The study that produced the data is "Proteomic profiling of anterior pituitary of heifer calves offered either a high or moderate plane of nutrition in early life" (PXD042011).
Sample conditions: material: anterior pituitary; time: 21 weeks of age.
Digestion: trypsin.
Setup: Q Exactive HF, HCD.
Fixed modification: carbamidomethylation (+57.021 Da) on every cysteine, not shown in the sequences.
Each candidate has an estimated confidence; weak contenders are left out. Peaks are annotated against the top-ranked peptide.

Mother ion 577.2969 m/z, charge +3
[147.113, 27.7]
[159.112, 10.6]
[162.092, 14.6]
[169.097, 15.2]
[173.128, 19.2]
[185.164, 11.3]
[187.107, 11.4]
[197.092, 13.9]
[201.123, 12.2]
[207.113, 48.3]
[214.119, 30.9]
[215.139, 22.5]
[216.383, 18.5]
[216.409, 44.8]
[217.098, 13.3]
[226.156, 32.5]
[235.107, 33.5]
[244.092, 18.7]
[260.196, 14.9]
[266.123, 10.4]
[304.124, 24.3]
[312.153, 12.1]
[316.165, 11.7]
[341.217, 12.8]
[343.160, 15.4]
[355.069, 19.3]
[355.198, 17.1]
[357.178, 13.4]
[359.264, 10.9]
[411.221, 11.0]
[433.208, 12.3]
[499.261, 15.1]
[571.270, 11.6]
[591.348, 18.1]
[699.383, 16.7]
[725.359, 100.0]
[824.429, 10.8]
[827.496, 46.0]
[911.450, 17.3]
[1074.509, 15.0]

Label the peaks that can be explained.
* 725.36 = y6
* 214.12 = b2
* 147.11 = y1
* 911.45 = y8
* 343.16 = b3
* 499.26 = y4
* 1074.51 = y9
* 197.09 = b2-17
* 357.18 = internal-NEL
* 824.43 = y7

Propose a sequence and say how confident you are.
VNELSLYSVPEHQSK
Certainty: almost certain, 99%

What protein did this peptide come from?
MICOS complex subunit MIC26 (APOO, Q148H0), residues 37 to 51.